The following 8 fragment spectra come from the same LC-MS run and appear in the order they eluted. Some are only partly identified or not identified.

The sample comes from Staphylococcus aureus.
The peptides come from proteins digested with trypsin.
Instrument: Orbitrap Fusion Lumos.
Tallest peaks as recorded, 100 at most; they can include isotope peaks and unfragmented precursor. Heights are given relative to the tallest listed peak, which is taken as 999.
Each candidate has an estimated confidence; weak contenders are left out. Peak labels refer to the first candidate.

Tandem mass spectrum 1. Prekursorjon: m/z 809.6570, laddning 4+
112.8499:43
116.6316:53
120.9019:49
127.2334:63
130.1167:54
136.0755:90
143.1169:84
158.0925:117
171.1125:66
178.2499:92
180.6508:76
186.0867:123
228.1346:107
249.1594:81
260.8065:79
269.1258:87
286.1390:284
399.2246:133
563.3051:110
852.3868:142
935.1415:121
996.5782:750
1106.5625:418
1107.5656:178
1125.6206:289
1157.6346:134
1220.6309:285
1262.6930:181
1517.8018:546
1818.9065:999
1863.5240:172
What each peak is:
- 143.1169: internal-AV-CO
- 158.0925: a2
- 171.1125: internal-AV
- 186.0867: b2
- 228.1346: internal-AVG
- 269.1258: b3-H2O
- 286.1390: internal-VGE
- 996.5782: y9
- 1125.6206: y10
- 1262.6930: y11
- 1517.8018: y14
- 1818.9065: y17
Leading candidate: NATFIFTHDSIAVGEDGPTHEPIEQLAGLR [about even]
Measured neutral mass: 3234.599 Da

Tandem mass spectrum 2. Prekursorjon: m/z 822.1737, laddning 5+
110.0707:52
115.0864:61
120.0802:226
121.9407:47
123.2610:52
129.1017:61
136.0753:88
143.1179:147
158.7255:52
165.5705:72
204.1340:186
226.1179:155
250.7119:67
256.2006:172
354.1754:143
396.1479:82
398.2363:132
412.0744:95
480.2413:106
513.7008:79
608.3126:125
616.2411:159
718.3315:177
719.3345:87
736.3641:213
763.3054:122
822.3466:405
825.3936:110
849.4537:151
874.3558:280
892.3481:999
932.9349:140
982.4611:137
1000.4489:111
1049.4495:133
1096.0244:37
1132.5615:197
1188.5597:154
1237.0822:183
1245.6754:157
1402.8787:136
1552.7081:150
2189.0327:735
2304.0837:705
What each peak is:
- 110.0707: imm. H
- 120.0802: imm. F
- 129.1017: y1-H2O
- 136.0753: imm. Y
- 204.1340: y2
- 226.1179: internal-PQ
- 354.1754: internal-PQQ
- 396.1479: b3
- 480.2413: y4
- 608.3126: y5
- 616.2411: b5
- 736.3641: y6
- 763.3054: b6
- 849.4537: y7
- 892.3481: b7
- 932.9349: y16^2
- 982.4611: y17^2
- 2304.0837: y20
Leading candidate: EEHGYFEPQQFENPANPEVHELTTGPELLQQFEGK with a calcium ion in place of two protons (+37.947 Da) (unlocalised) [about even]
Measured neutral mass: 4105.832 Da

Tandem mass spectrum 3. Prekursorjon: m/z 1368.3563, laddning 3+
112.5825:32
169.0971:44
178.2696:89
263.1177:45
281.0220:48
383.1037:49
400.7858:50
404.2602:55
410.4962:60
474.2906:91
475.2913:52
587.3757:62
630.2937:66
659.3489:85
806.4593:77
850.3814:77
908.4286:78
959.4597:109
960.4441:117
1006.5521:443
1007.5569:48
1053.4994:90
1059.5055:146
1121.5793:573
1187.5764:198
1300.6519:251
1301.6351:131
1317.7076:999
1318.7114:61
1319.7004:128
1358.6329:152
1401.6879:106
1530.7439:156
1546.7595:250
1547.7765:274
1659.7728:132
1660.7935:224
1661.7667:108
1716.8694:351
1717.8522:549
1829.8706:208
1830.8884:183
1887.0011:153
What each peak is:
- 474.2906: y4
- 475.2913: y4 isotope
- 587.3757: y5
- 659.3489: y12^2
- 850.3814: b16-NH3^2
- 1006.5521: y9
- 1007.5569: y9 isotope
- 1059.5055: b10
- 1121.5793: y10
- 1187.5764: b11
- 1300.6519: b12
- 1317.7076: y12
- 1318.7114: y12 isotope
- 1401.6879: b13
- 1530.7439: b14
- 1546.7595: y15
- 1659.7728: b15
- 1716.8694: y17
- 1829.8706: b17
- 1830.8884: b17 isotope
- 1887.0011: y19
Leading candidate: SGTLTYEAVHQLTEEGIGQTTAVGIGGDPVN(deam)GTNFIDVLK [highly likely]
Modified residues: deamidation on N31
Measured neutral mass: 4102.047 Da

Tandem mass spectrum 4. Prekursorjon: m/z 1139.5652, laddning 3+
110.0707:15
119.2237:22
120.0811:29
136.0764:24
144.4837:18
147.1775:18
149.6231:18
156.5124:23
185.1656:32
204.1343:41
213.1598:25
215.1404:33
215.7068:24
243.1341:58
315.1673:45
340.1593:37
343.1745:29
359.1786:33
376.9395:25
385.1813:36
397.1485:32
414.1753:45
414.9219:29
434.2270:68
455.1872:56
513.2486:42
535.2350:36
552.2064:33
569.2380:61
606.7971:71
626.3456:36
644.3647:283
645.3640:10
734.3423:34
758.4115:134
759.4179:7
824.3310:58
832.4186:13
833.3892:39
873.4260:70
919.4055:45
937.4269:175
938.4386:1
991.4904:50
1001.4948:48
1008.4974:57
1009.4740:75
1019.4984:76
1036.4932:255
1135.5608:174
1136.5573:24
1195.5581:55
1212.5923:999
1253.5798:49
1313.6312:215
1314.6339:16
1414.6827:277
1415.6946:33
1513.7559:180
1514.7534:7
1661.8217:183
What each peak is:
- 120.0811: imm. F
- 185.1656: internal-LV-CO
- 204.1343: y2
- 213.1598: internal-LV
- 215.1404: internal-LT
- 243.1341: internal-LE
- 315.1673: y3-H2O
- 414.1753: internal-NNGQ
- 434.2270: y4
- 455.1872: internal-PNQD
- 535.2350: b5
- 569.2380: internal-PNQDN
- 606.7971: y11^2
- 626.3456: y6-H2O
- 644.3647: y6
- 645.3640: y6 isotope
- 758.4115: y7
- 759.4179: y7 isotope
- 824.3310: b7
- 873.4260: y8
- 919.4055: b8-H2O
- 937.4269: b8
- 938.4386: b8 isotope
- 1001.4948: y9
- 1008.4974: a9
- 1036.4932: b9
- 1135.5608: b10
- 1136.5573: b10 isotope
- 1195.5581: y11-NH3
- 1212.5923: y11
- 1313.6312: y12
- 1314.6339: y12 isotope
- 1414.6827: y13
- 1415.6946: y13 isotope
- 1513.7559: y14
- 1514.7534: y14 isotope
- 1661.8217: b15
Leading candidate: FGSGWAW(diox)LVVNNGQLEIVTTPNQDNPLTEGK [about even] / FGSGWAW(diox)LVVNNGQLEIVTTPNQDNPITEGK [less likely] / FGSGW(diox)AWLVVNNGQLEIVTTPNQDNPLTEGK [less likely]
Measured neutral mass: 3415.674 Da

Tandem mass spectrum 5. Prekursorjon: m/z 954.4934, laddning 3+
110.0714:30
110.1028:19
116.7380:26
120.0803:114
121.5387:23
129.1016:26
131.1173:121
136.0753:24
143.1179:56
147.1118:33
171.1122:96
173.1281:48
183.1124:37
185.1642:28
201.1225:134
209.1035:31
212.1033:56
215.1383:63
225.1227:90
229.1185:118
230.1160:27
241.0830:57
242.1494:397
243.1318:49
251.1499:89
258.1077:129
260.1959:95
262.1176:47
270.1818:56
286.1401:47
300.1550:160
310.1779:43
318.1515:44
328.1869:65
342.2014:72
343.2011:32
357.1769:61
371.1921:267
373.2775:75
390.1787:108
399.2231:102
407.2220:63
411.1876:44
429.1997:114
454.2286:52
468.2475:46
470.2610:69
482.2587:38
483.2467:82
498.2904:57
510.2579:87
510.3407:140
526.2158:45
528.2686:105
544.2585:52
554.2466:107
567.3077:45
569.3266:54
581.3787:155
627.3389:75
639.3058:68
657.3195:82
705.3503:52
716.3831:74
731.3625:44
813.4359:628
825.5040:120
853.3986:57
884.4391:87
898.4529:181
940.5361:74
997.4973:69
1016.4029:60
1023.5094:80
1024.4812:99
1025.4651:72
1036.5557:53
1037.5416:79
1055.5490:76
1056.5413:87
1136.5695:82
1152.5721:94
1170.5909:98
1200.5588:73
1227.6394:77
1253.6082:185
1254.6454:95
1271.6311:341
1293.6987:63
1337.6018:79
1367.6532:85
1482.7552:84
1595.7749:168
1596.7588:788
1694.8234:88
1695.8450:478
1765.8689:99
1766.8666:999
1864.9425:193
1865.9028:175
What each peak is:
- 110.0714: imm. H
- 129.1016: y1-H2O
- 147.1118: y1
- 225.1227: b2-NH3
- 242.1494: b2
- 260.1959: y2
- 270.1818: internal-VVA
- 286.1401: internal-VEG
- 300.1550: internal-EGL
- 310.1779: internal-EVV-H2O
- 328.1869: internal-EVV
- 342.2014: internal-LEV
- 343.2011: internal-LEV isotope
- 357.1769: internal-QEV
- 371.1921: b3
- 373.2775: y3
- 399.2231: internal-VEGL
- 429.1997: internal-EGLE
- 470.2610: b4
- 510.3407: y4
- 581.3787: y5
- 639.3058: b6-NH3
- 825.5040: y7
- 898.4529: b8
- 940.5361: y8
- 1037.5416: y9-H2O
- 1055.5490: y9
- 1152.5721: y10-H2O
- 1170.5909: y10
- 1253.6082: y11-H2O
- 1271.6311: y11
- 1595.7749: y14
- 1694.8234: y15
- 1765.8689: y16
- 1864.9425: y17
Leading candidate: IQEVEGLEVVAVND(-h2o)LTDDDMLAHLLK [more likely than not] / IQEVEGLEVVAVNDLT(-h2o)DDDMLAHLLK [less likely] / IQEVEGLEVVAVNDLTD(-h2o)DDMLAHLLK [less likely]
The peaks do not settle the modification site.
Measured neutral mass: 2860.458 Da

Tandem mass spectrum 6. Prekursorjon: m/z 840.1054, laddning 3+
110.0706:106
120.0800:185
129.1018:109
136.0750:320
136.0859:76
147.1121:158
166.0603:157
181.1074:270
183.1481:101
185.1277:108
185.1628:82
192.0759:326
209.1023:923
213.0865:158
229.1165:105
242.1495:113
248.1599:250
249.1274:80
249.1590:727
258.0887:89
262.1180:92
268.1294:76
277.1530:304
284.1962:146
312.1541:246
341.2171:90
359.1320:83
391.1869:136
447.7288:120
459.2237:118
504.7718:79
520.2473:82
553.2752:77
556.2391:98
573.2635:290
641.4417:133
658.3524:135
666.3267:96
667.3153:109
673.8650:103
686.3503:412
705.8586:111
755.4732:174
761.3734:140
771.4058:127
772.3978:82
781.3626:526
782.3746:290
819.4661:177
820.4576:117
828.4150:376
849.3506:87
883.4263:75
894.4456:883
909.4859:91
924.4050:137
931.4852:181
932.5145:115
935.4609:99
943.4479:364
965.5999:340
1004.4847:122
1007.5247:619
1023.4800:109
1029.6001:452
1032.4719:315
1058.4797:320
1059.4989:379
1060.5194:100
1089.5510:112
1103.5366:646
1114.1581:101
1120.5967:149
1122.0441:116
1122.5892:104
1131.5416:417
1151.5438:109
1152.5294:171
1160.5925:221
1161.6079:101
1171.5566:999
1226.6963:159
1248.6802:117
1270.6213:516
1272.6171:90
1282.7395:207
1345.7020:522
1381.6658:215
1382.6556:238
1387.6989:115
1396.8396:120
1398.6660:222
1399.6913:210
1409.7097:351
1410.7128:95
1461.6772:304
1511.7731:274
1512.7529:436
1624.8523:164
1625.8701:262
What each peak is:
- 110.0706: imm. H
- 120.0800: imm. F
- 129.1018: y1-H2O
- 147.1121: y1
- 181.1074: a2
- 209.1023: b2
- 248.1599: y2
- 312.1541: internal-PDV
- 341.2171: internal-NIL
- 391.1869: b7^2
- 447.7288: b8^2
- 459.2237: internal-PDVF
- 520.2473: b5
- 573.2635: internal-PDVFN
- 667.3153: b6
- 686.3503: internal-PDVFNI
- 771.4058: y6
- 781.3626: b7
- 828.4150: y7
- 894.4456: b8
- 943.4479: y8
- 1007.5247: b9
- 1058.4797: y9
- 1120.5967: b10
- 1171.5566: y10
- 1248.6802: b11
- 1270.6213: y11
- 1381.6658: y12-NH3
- 1398.6660: y12
- 1511.7731: y13
- 1624.8523: y14
Leading candidate: AHPDVFNILLQVLDDGH(cam)LTDTK [about even] / AHPDVFNILLQVLDDGHLTD(cam)TK [less likely]
The peaks do not settle the modification site.
Measured neutral mass: 2517.294 Da

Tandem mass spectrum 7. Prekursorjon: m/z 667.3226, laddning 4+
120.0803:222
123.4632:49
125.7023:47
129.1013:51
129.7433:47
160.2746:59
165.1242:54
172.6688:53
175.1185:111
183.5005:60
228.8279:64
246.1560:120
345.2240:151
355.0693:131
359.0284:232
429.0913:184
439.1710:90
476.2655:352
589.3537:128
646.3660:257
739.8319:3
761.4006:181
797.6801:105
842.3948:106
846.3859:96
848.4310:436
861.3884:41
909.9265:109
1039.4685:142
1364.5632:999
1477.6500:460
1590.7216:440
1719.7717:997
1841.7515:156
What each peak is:
- 175.1185: y1
- 246.1560: y2
- 345.2240: y3
- 476.2655: y4
- 589.3537: y5
- 646.3660: y6
- 761.4006: y7
- 848.4310: y8
- 1364.5632: b12
- 1477.6500: b13
- 1590.7216: b14
- 1719.7717: b15
Leading candidate: IENQEGIDNIAEILEVSDGLMVAR and a calcium ion in place of two protons (+37.947 Da), position not fixed by the fragments [highly likely]
Measured neutral mass: 2665.261 Da

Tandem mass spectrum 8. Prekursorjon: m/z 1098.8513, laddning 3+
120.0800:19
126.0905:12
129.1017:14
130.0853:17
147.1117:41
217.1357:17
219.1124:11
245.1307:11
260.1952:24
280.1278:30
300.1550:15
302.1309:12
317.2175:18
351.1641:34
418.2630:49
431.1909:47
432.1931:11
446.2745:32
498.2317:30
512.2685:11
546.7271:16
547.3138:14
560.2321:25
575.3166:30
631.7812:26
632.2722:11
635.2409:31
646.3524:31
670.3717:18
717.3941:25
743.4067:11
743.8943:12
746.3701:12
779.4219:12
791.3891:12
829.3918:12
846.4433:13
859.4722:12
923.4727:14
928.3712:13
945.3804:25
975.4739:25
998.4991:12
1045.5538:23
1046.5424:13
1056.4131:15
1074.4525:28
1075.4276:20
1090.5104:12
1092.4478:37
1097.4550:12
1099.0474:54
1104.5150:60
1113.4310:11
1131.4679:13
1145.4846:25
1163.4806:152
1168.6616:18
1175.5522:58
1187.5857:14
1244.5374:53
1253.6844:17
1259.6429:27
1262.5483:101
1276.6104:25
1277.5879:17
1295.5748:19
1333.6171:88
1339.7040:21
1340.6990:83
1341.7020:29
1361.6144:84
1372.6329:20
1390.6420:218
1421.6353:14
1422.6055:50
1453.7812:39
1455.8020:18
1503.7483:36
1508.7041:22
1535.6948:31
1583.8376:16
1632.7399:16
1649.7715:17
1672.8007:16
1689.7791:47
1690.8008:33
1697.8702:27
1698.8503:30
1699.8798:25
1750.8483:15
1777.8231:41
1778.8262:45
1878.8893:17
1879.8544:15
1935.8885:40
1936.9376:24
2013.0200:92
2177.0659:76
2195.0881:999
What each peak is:
- 120.0800: imm. F
- 126.0905: imm. K(ac)-NH3
- 129.1017: y1-H2O
- 130.0853: y1-NH3
- 147.1117: y1
- 219.1124: b2
- 260.1952: y2
- 300.1550: internal-IGE
- 302.1309: internal-TAE
- 431.1909: internal-MIGE
- 432.1931: internal-MIGE isotope
- 446.2745: y3
- 546.7271: b9^2
- 575.3166: y4
- 631.7812: b11^2
- 646.3524: y5
- 717.3941: y6
- 846.4433: y7
- 975.4739: y8
- 1075.4276: b9-NH3
- 1092.4478: b9
- 1104.5150: y9
- 1145.4846: b10-H2O
- 1163.4806: b10
- 1175.5522: y10
- 1244.5374: b11-H2O
- 1262.5483: b11
- 1276.6104: y11
- 1333.6171: y12
- 1361.6144: b12
- 1372.6329: y13-H2O
- 1390.6420: y13
- 1503.7483: y14
- 1689.7791: y16
Leading candidate: AFNEDDETK(ac)AVVMIGEIGGTAEEEAAEWIK [highly likely]
Modified residues: acetylation on K9
Measured neutral mass: 3293.532 Da